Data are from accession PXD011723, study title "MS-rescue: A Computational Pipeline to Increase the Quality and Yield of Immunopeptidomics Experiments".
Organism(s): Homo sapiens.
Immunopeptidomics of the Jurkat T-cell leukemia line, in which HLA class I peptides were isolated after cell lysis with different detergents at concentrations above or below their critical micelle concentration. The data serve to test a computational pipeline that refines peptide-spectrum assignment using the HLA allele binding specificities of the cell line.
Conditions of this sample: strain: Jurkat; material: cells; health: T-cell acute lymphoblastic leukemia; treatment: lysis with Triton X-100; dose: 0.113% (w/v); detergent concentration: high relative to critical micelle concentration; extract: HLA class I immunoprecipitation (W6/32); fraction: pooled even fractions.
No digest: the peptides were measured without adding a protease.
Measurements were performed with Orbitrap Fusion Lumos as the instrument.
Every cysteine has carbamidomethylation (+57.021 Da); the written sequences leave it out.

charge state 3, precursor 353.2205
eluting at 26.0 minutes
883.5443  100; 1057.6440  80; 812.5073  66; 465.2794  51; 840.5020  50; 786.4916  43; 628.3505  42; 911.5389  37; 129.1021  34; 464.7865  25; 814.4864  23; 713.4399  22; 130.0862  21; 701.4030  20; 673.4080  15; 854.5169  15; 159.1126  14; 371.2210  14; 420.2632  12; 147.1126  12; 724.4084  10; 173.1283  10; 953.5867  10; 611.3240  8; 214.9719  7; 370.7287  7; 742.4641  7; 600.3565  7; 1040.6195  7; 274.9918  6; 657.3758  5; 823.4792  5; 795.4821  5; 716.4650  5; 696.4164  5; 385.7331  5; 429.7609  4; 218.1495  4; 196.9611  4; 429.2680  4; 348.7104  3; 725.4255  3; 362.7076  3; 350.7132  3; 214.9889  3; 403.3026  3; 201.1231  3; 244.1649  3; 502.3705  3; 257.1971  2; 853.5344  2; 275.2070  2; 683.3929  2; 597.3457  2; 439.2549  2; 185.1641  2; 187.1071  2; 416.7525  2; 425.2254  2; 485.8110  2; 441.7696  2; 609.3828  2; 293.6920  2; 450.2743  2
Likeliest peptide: SVRERLVAK
Estimated probability: 99%
Mods: none
Molecular formula: C45H84N16O13
Theoretical neutral mass: 1056.6404 Da
Bond coverage: 6 of 8
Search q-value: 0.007
Protein: Tetratricopeptide repeat protein 24 (TTC24, A2A3L6)
Protein positions: 389-397
Species: Homo sapiens
Neutral mass: 1056.640 Da
Peak identities: 129.1021 [y1-H2O], 130.0862 [y1-NH3], 147.1126 [y1], 159.1126 [y3++], 187.1071 [b2], 201.1231 [y2-NH3], 218.1495 [y2], 362.7076 [b6-NH3++], 371.2210 [b6++], 485.8110 [y8++], 600.3565 [a5], 611.3240 [b5-NH3], 628.3505 [b5], 724.4084 [b6-NH3], 812.5073 [a7], 823.4792 [b7-NH3], 840.5020 [b7], 853.5344 [y7-H2O], 854.5169 [y7-NH3], 883.5443 [a8], 911.5389 [b8], 953.5867 [y8-NH3], 1057.6440 [precursor]